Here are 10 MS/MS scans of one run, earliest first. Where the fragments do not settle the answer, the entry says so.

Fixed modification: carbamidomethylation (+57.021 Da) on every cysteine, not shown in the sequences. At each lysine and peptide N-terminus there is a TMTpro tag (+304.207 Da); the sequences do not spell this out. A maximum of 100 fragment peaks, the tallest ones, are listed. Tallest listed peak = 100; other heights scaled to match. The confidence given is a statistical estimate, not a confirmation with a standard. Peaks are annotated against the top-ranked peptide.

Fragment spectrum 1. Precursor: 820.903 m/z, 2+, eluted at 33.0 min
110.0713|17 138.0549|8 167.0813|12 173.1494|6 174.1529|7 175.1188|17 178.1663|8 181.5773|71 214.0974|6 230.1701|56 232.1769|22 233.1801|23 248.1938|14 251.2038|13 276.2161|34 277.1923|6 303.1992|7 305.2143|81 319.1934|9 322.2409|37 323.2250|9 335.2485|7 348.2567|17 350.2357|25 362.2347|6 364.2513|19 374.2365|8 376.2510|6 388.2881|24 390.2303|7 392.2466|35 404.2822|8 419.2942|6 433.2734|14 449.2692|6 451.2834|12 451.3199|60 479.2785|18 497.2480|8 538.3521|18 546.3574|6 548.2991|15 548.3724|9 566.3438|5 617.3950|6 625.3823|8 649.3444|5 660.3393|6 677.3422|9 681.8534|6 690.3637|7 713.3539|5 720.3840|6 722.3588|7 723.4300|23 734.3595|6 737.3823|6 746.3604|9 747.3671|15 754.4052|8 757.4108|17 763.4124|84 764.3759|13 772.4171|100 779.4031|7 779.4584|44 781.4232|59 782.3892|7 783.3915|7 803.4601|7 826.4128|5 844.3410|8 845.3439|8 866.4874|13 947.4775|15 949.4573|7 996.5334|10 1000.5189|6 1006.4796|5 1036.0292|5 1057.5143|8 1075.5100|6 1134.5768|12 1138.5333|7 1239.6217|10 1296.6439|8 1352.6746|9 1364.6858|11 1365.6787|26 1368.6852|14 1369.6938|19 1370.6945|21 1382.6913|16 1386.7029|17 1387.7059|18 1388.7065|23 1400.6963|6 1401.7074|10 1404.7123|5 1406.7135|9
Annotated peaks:
451.3199 y1
538.3521 y2
625.3823 y3
779.4584 y5
390.2303 y5^2
866.4874 y6
392.2466 b1
479.2785 b2
548.2991 b3-98
677.3422 b4-98
764.3759 b5-98
844.3410 b5-18
364.2513 a1
451.2834 a2
305.2143 cleaved tag
Proposed peptide: SSS[+79.9663]ESPGSSK, 95%
PTMs: phosphorylation on S3; Matched intensity: 22%; Protein: Arginine/serine-rich protein PNISR (Pnisr, A2AJT4); Species: Mus musculus

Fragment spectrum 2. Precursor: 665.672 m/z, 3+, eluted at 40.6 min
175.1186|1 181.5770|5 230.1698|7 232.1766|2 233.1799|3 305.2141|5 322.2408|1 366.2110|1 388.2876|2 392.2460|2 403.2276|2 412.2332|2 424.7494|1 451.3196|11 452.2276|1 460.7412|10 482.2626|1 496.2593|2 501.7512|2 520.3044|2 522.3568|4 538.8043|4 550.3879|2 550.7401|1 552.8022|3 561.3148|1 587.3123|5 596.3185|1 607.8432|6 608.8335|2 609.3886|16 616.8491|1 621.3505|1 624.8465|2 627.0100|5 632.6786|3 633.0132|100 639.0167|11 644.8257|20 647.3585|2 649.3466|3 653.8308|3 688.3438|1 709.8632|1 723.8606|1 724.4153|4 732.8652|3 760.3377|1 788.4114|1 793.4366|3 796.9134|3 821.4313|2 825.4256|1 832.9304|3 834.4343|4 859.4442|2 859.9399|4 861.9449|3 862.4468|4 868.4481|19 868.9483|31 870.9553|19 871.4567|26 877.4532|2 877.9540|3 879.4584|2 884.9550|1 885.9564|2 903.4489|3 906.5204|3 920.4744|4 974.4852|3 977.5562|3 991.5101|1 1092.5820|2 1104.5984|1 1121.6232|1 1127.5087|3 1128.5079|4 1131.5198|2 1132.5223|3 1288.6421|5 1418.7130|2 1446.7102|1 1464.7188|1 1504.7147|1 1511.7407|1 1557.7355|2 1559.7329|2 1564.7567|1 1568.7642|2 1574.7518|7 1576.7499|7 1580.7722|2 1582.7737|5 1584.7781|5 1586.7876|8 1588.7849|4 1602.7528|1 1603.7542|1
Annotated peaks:
451.3196 y1
522.3568 y2
609.3886 y3
724.4153 y4
1603.7542 y11
392.2460 b1
520.3044 b2
649.3466 b3
403.2276 b4^2
920.4744 b5
460.7412 b5^2
991.5101 b6
496.2593 b6^2
1104.5984 b7
552.8022 b7^2
793.4366 y5-98
906.5204 y6-98
977.5562 y7-98
1092.5820 y8-98
624.8465 y9-98^2
903.4489 b5-17
452.2276 b5-17^2
974.4852 b6-17
587.3123 b8-98^2
1288.6421 b9-98
644.8257 b9-98^2
688.3438 b10-98^2
1446.7102 b11-98
723.8606 b11-98^2
621.3505 a3
633.0132 precursor-98^3
305.2141 cleaved tag
Proposed peptide: SQERDALS[+79.9663]DSAK, 99%
PTMs: phosphorylation on S8; Matched intensity: 46%; Protein: Golgb1 protein (Golgb1, B2RWW2); Species: Mus musculus

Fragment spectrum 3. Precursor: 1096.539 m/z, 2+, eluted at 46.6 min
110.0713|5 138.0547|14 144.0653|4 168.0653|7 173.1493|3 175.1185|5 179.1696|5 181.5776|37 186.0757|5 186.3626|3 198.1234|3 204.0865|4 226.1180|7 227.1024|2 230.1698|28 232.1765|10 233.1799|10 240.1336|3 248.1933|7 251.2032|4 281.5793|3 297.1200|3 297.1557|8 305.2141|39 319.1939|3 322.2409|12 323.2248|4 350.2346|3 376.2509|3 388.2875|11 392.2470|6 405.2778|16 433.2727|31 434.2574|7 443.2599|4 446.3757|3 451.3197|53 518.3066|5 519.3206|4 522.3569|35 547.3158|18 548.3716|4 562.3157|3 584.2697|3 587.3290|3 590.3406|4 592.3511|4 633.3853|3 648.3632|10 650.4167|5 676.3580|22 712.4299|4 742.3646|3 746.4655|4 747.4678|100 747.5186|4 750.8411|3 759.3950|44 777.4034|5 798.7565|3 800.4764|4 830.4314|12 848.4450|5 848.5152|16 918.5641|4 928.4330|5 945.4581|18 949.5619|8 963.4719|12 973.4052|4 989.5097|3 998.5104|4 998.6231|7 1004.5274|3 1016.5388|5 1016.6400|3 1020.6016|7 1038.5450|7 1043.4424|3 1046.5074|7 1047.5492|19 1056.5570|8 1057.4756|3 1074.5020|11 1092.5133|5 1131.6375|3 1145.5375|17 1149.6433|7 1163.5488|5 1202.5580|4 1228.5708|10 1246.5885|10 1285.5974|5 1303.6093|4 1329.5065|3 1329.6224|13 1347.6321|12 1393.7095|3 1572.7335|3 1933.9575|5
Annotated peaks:
451.3197 y1
522.3569 y2
650.4167 y3
747.4678 y4
848.5152 y5
949.5619 y6
1020.6016 y7
1149.6433 y8
433.2727 b1
547.3158 b2
676.3580 b3
1043.4424 b6
633.3853 y3-17
1131.6375 y8-18
759.3950 b4-98
830.4314 b5-98
945.4581 b6-98
1074.5020 b7-98
1145.5375 b8-98
1246.5885 b9-98
1347.6321 b10-98
1572.7335 b12-98
405.2778 a1
519.3206 a2
648.3632 a3
1047.5492 precursor-98^2
198.1234 int(PQ-28)
226.1180 int(PQ)
297.1557 int(PQA)
305.2141 cleaved tag
Proposed peptide: QNET[+79.9663]ADEATTPQAK, 95%
PTMs: phosphorylation on T4; Matched intensity: 57%; Protein: Nucleolar and coiled-body phosphoprotein 1 (Nolc1, E9Q5C9); Species: Mus musculus

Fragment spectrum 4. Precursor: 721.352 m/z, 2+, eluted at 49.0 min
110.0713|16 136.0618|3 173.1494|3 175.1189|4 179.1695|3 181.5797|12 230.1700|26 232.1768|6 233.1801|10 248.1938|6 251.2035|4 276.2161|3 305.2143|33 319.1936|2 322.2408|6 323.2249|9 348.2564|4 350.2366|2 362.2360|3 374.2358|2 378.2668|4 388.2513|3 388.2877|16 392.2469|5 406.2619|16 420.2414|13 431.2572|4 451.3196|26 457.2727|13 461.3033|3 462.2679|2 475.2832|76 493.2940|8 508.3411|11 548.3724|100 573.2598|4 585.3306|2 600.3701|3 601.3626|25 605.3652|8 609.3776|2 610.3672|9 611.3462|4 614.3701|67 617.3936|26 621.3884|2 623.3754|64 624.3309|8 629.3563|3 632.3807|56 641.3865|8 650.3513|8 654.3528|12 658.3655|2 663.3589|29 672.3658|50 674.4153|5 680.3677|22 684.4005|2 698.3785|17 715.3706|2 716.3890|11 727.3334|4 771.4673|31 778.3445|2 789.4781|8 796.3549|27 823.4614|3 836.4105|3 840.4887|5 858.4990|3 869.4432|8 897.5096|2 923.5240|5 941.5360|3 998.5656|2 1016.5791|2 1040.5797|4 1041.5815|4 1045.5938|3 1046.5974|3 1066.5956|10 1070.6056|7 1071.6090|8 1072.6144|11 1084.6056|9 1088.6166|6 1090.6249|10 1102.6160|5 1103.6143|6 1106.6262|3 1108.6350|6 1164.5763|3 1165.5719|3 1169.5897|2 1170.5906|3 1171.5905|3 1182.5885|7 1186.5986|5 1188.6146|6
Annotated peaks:
451.3196 y1
548.3724 y2
715.3706 y3
869.4432 y5
406.2619 b1
573.2598 b2
727.3334 b4
617.3936 y3-98
674.4153 y4-98
771.4673 y5-98
475.2832 b2-98
629.3563 b4-98
796.3549 b5-98
378.2668 a1
672.3658 precursor-98^2
305.2143 cleaved tag
Proposed peptide: TS[+79.9663]PGS[+79.9663]PK, 95%
PTMs: phosphorylation on S2 and phosphorylation on S5; Matched intensity: 36%; Protein: 5'-AMP-activated protein kinase subunit gamma-2 (Prkag2, Q91WG5); Species: Mus musculus

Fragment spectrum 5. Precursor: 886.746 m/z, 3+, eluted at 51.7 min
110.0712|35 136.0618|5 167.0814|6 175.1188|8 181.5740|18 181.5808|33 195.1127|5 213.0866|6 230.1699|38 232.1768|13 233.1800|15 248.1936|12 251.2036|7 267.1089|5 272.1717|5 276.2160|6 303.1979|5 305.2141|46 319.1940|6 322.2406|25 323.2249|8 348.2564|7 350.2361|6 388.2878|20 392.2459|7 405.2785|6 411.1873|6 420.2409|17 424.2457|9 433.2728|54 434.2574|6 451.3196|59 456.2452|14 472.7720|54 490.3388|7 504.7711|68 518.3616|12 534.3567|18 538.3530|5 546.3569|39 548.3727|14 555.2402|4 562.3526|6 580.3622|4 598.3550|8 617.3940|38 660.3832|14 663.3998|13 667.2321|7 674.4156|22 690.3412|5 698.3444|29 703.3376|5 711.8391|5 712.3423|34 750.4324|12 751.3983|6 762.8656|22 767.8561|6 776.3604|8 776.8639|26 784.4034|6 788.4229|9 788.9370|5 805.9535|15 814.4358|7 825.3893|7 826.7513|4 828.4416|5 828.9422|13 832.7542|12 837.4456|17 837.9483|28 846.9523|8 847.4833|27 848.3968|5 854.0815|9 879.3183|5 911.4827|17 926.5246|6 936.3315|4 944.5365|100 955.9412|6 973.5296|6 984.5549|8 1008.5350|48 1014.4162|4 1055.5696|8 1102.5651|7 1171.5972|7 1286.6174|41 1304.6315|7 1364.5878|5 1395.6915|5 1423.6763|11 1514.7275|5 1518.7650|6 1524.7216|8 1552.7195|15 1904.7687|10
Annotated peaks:
451.3196 y1
598.3550 y2
814.4358 y4
911.4827 y5
456.2452 y5^2
1008.5350 y6
504.7711 y6^2
433.2728 b1
546.3569 b2
617.3940 b3
674.4156 b4
973.5296 b7
1102.5651 b8
534.3567 y2-64
663.3998 y3-64
750.4324 y4-64
847.4833 y5-64
424.2457 y5-64^2
944.5365 y6-64
472.7720 y6-64^2
1171.5972 b9-98
1286.6174 b10-98
1423.6763 b11-98
712.3423 b11-98^2
1552.7195 b12-98
776.8639 b12-98^2
825.3893 b13-98^2
405.2785 a1
518.3616 a2
854.0815 precursor-98^3
411.1873 int(EPPS)
110.0712 imm. H
305.2141 cleaved tag
Proposed peptide: QIAGPDSES[+79.9663]DHEPPSEM[+15.9949]K, 95%
PTMs: phosphorylation on S9 and oxidation on M17; Matched intensity: 57%; Protein: Non-SMC condensin I complex, subunit G (Ncapg, E9PWG6); Species: Mus musculus

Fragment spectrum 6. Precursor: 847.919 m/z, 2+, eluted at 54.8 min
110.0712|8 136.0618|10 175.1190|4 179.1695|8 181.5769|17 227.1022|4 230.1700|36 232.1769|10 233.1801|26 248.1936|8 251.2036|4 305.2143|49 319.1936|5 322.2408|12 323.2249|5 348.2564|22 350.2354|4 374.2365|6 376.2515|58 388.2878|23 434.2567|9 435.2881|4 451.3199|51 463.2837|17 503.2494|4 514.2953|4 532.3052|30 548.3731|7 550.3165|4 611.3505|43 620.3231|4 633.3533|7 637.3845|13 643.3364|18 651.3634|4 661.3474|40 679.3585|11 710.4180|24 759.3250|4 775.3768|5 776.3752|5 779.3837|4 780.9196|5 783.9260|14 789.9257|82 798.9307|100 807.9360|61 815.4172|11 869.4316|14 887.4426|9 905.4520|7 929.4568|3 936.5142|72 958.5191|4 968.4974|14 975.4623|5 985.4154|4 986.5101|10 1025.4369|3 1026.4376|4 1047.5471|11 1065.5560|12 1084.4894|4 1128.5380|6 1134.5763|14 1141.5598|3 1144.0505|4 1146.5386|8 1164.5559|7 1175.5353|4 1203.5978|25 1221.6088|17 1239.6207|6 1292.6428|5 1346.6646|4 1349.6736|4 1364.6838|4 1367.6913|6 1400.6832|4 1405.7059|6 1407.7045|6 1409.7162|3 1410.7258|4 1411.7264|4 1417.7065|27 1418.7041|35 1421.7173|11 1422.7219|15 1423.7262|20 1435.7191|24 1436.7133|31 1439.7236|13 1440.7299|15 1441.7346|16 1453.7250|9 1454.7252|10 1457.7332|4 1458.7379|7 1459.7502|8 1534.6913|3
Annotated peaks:
451.3199 y1
611.3505 y2
710.4180 y3
936.5142 y5
1065.5560 y6
376.2515 b1
463.2837 b2
759.3250 b4
985.4154 b6
1084.4894 b7
1047.5471 y6-18
1134.5763 y7-98
1221.6088 y8-98
532.3052 b3-98
661.3474 b4-98
887.4426 b6-98
986.5101 b7-98
1146.5386 b8-98
348.2564 a1
435.2881 a2
798.9307 precursor-98^2
305.2143 cleaved tag
Proposed peptide: ASS[+79.9663]EPEVCK, 99%
PTMs: phosphorylation on S3; Matched intensity: 41%; Protein: PML-RARA-regulated adapter molecule 1 (Pram1, Q6BCL1); Species: Mus musculus

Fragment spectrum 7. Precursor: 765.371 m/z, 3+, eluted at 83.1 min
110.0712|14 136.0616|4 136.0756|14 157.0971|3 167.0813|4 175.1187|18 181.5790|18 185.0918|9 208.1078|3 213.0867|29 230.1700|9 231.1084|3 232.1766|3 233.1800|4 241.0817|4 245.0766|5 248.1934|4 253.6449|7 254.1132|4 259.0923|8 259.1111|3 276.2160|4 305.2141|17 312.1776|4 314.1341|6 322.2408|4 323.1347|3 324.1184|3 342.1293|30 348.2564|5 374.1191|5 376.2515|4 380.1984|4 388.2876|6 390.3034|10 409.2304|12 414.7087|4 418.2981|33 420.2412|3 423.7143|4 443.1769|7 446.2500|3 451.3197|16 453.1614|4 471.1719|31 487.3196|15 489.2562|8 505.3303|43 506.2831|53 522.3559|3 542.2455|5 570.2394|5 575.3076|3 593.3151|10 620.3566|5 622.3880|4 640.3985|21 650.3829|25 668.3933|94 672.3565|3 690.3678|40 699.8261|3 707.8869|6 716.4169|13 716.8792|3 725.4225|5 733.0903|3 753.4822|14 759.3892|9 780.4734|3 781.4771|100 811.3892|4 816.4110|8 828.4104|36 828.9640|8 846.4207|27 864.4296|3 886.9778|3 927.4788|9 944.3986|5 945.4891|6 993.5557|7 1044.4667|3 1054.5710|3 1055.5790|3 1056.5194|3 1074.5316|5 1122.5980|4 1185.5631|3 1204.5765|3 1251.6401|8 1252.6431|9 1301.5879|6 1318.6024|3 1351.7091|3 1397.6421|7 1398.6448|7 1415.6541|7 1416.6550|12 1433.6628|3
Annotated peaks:
175.1187 y1
312.1776 y2
409.2304 y3
506.2831 y4
253.6449 y4^2
593.3151 y5
690.3678 y6
944.3986 y8
418.2981 b1
505.3303 b2
668.3933 b3
781.4771 b4
993.5557 b6
1122.5980 b7
1251.6401 b8
489.2562 y4-17
575.3076 y5-18
672.3565 y6-18
759.3892 y7-98
380.1984 y7-98^2
846.4207 y8-98
423.7143 y8-98^2
945.4891 y9-98
1074.5316 y10-98
1318.6024 y12-98
1415.6541 y13-98
487.3196 b2-18
650.3829 b3-18
390.3034 a1
640.3985 a3
753.4822 a4
157.0971 int(PS-28)
167.0813 int(PS-18)
185.0918 int(PS)
213.0867 int(PD)
241.0817 int(EE-18)
245.0766 int(DE)
259.0923 int(EE)
324.1184 int(PDE-18)
342.1293 int(PDE)
374.1191 int(DEE)
471.1719 int(PDEE)
570.2394 int(PDEEV)
110.0712 imm. H
136.0756 imm. Y
305.2141 cleaved tag
1252.6431 b8+i
1416.6550 y13-98+i
Proposed peptide: ISYIPDEEVSS[+79.9663]PSPPHR, 99%
PTMs: phosphorylation on S11; Matched intensity: 73%; Protein: Insulin-like growth factor 2 mRNA-binding protein 2 (Igf2bp2, Q5SF07); Species: Mus musculus

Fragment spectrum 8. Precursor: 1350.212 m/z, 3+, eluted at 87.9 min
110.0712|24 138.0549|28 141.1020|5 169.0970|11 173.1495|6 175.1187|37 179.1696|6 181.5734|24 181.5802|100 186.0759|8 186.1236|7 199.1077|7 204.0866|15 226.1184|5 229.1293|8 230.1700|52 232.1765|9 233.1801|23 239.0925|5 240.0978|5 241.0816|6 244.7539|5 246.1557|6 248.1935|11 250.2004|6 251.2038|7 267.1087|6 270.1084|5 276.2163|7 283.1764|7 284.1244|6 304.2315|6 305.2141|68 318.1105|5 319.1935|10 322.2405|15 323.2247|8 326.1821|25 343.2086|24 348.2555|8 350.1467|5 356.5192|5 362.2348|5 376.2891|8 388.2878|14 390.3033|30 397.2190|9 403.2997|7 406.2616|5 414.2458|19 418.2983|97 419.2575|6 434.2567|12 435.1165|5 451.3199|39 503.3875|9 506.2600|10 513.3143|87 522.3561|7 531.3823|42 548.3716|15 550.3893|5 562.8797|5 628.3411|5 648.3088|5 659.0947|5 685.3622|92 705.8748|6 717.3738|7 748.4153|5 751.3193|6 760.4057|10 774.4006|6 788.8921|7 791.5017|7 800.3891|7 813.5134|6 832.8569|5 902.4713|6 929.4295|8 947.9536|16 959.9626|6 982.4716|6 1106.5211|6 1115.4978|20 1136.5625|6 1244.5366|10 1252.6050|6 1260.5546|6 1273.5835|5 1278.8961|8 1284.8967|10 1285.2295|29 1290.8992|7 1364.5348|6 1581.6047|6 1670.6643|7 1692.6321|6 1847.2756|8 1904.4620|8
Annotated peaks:
175.1187 y1
246.1557 y2
343.2086 y3
414.2458 y4
513.3143 y5
628.3411 y6
685.3622 y7
800.3891 y8
929.4295 y9
1115.4978 y11
1244.5366 y12
418.2983 b1
531.3823 b2
791.5017 b4
705.8748 b9^2
774.4006 b10^2
229.1293 y2-17
326.1821 y3-17
397.2190 y4-17
947.9536 b13-98^2
390.3033 a1
503.3875 a2
141.1020 int(AP-28)
169.0970 int(AP)
267.1087 int(EH)
751.3193 int(PYSSCR)
110.0712 imm. H
305.2141 cleaved tag
Proposed peptide: LLPYSSCREHYS[+79.9663]DS[+79.9663]EEEEEEGEEDGDVAPAR, 90%
PTMs: phosphorylation on S12 and phosphorylation on S14; Matched intensity: 48%; Protein: Inner nuclear membrane protein Man1 (Lemd3, Q9WU40); Species: Mus musculus

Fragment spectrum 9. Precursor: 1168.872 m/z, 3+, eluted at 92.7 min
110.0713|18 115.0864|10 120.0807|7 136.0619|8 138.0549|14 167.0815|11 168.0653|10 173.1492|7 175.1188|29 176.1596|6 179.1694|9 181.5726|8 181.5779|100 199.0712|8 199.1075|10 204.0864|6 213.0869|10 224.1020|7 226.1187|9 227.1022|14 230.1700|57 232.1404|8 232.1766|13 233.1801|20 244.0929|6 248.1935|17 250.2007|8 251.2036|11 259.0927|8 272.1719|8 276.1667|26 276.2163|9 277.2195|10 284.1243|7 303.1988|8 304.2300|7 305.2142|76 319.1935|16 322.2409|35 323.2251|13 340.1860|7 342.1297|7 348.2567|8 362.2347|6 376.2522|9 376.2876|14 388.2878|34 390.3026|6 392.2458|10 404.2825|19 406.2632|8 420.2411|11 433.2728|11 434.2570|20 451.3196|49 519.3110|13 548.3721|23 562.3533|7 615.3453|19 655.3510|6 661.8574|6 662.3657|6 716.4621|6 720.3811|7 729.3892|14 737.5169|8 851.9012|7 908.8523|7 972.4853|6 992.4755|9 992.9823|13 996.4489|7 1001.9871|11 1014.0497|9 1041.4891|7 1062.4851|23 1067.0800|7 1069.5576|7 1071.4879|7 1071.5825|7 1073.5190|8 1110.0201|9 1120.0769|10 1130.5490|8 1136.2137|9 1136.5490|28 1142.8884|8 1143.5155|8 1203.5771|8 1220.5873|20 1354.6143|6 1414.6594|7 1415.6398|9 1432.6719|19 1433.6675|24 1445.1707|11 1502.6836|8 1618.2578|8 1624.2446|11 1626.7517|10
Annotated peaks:
175.1188 y1
276.1667 y2
615.3453 y5
729.3892 y6
972.4853 y8
1073.5190 y9
1220.5873 y10
1432.6719 y12
404.2825 b1
519.3110 b2
720.3811 b4
1203.5771 y10-17
1414.6594 y12-18
1415.6398 y12-17
992.4755 y17-98^2
1445.1707 b24-98^2
376.2876 a1
1136.2137 precursor-98^3
120.0807 imm. F
305.2142 cleaved tag
992.9823 y17-98^2+i
1136.5490 precursor-98^3+i
1433.6675 y12+i
Proposed peptide: VDNSSLTGESEPQTRS[+79.9663]PDFTNENPLETR, 50%; VDNSS[+79.9663]LTGESEPQTRSPDFTNENPLETR, 25%

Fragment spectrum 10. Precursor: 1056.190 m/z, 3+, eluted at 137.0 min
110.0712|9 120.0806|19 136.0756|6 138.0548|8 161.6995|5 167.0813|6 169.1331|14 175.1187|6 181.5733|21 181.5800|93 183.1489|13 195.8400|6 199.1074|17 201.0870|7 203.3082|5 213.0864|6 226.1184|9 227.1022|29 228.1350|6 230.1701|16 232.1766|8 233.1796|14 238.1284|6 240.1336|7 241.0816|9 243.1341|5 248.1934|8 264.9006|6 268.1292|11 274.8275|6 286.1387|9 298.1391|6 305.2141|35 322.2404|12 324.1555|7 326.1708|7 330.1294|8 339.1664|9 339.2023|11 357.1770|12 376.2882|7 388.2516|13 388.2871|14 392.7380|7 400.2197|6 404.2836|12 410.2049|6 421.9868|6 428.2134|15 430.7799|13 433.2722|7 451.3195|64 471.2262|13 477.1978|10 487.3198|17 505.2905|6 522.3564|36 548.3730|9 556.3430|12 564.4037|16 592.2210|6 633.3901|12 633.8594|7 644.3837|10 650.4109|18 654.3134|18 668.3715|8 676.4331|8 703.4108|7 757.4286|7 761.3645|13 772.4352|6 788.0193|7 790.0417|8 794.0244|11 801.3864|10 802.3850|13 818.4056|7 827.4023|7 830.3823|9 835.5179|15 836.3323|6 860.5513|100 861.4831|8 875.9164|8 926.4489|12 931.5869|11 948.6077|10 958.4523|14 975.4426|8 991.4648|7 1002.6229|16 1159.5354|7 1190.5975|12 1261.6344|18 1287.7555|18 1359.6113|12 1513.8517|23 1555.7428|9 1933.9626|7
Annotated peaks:
451.3195 y1
522.3564 y2
650.4109 y3
860.5513 y5
430.7799 y5^2
931.5869 y6
1002.6229 y7
1287.7555 y10
644.3837 y10^2
1513.8517 y12
757.4286 y12^2
633.3901 y3-17
487.3198 b2-98
654.3134 b3-98
801.3864 b4-98
1159.5354 b8-98
1359.6113 b10-98
1555.7428 b12-98
240.1336 int(AAP)
268.1292 int(PST-18)
286.1387 int(PST)
298.1391 int(EAP)
324.1555 int(PEP)
326.1708 int(VPE)
330.1294 int(AEE)
339.2023 int(PLQ)
357.1770 int(PSTA)
428.2134 int(PSTAA)
120.0806 imm. F
305.2141 cleaved tag
Proposed peptide: T[+79.9663]VS[+79.9663]FSAAEEAPVPEPSTAAPLQAK, 85%; T[+79.9663]VSFS[+79.9663]AAEEAPVPEPSTAAPLQAK, 15%
PTMs: phosphorylation on T1 and phosphorylation on S3; Matched intensity: 42%

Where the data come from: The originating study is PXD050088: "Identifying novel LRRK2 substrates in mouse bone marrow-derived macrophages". The sample was prepared from Mus musculus. Recorded for this sample: material: bone marrow-derived macrophages. enzyme=trypsin. Spectra were recorded on Orbitrap Eclipse using HCD fragmentation.